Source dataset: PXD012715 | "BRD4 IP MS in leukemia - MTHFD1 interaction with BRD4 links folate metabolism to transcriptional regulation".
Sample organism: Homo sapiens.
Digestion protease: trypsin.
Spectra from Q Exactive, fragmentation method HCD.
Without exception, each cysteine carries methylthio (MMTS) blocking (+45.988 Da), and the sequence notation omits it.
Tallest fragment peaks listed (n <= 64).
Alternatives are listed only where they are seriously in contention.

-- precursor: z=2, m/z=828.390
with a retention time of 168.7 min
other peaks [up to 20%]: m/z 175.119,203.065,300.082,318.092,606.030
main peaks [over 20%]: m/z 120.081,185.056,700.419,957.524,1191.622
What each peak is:
mz,ion
175.119,y1 +R
700.419,y6
957.524,y8 +QE
1191.622,y10 +SF
203.065,b2 +DS
318.092,b3 +D
185.056,b2-H2O
300.082,b3-H2O
120.081,imm F
Possible peptides:
- DSDFSFQEPIMALR | 90%
Modified residues: none
From protein: Serine-protein kinase ATM (ATM, Q13315)
Residues: 2214-2227
Observed mass: 1654.765 Da
Residues whose order the peaks leave open: D1-S2, S5-F6, Q7-E8, P9-L13